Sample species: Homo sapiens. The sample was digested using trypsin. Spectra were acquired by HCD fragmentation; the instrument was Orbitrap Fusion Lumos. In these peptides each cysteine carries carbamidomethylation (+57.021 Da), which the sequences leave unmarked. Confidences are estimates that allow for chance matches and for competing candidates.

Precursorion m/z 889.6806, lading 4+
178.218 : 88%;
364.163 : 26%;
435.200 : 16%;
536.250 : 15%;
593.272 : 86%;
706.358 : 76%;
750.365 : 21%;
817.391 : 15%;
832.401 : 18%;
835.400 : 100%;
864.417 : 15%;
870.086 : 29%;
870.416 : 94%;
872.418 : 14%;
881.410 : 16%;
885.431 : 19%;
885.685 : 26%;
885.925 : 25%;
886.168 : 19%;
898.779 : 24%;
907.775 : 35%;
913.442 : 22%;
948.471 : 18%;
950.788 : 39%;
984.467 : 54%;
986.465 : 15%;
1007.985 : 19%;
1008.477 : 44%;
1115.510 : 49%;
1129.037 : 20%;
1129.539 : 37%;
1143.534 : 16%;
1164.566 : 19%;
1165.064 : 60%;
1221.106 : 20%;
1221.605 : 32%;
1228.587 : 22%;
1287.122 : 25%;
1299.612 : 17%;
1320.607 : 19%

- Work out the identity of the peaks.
  m/z 364.16: y3
m/z 435.20: y4
m/z 536.25: y5
m/z 593.27: y6
m/z 706.36: y7
m/z 750.37: b6
m/z 817.39: y8-H2O
m/z 835.40: y8
m/z 870.09: b22 3+
m/z 870.42: y16-H2O 2+
m/z 885.43: precursor-NH3 4+
m/z 885.69: precursor-NH3 4+ isotope
m/z 907.78: b23 3+
m/z 913.44: b7
m/z 948.47: y9
m/z 950.79: b24 3+
m/z 984.47: b8
m/z 1007.99: y19 2+
m/z 1115.51: b9
m/z 1129.04: y20 2+
m/z 1129.54: y20 2+ isotope
m/z 1164.57: y21 2+
m/z 1221.11: y22 2+
m/z 1221.61: y22 2+ isotope
m/z 1228.59: b10
m/z 1299.61: b11
m/z 1320.61: y13

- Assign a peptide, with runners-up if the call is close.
  1. KSEIEYYAMLAK(gg)TGVHHYSGNNIELGTACGK, high, 99%